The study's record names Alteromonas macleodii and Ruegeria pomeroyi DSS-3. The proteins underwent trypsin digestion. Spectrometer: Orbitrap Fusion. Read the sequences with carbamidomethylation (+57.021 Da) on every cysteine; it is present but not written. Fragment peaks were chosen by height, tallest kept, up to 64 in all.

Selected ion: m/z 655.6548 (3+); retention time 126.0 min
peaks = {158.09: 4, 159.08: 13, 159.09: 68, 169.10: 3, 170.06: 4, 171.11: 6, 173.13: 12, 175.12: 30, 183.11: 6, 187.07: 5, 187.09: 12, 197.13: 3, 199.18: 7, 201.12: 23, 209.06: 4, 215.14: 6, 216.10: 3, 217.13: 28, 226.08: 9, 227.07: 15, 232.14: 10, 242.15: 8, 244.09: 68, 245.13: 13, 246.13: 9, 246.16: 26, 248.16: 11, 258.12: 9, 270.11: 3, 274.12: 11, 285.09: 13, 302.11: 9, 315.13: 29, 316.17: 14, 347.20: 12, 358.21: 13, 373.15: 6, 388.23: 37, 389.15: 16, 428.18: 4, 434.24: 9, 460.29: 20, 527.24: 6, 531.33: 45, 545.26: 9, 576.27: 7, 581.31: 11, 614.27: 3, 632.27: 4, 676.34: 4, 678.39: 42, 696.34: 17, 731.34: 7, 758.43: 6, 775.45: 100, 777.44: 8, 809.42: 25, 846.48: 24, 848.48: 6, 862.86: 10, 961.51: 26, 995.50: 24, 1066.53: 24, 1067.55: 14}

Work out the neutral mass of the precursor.
Neutral mass = 3 × (m/z − 1.00728) = 1963.943 Da.

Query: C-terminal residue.
Arginine, symbol R.

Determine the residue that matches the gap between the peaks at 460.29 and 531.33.
That is a gap of 71.04, so it matches alanine (A) (residue mass 71.04).

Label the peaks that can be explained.
* 175.12 = y(1) +R
* 246.16 = y(2) +A
* 347.20 = y(3) +T
* 460.29 = y(4) +L
* 531.33 = y(5) +A
* 678.39 = y(6) +F
* 775.45 = y(7) +P
* 388.23 = y(7)²⁺
* 846.48 = y(8) +A
* 961.51 = y(9) +D
* 201.12 = b(2) +VT
* 545.26 = b(6)
* 731.34 = b(7) +W
* 158.09 = y(1)-NH3
* 183.11 = b(2)-H2O
* 527.24 = b(6)-H2O
* 173.13 = a(2)
* 159.08 = int TG
* 169.10 = int AP
* 187.07 = int DA
* 197.13 = int LT-H2O
* 215.14 = int LT
* 217.13 = int PF-CO
* 245.13 = int PF
* 258.12 = int AW
* 274.12 = int WS
* 302.11 = int WD
* 316.17 = int APF
* 373.15 = int DAW
* 389.15 = int SWD
* 159.09 = imm. W

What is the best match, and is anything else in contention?
VTGTDAWSWDAPFALTAR
Confidence: near certain, 99%
Probable co-eluting peptide: DQAWIDFWTK/2 at m/z 655.31, with b(2) 244.09, y(2) 248.16, b(3) 315.13, y(3) 434.24, y(4) 581.31, y(5) 696.34, y(6) 809.42, y(7) 995.50, y(8) 1066.53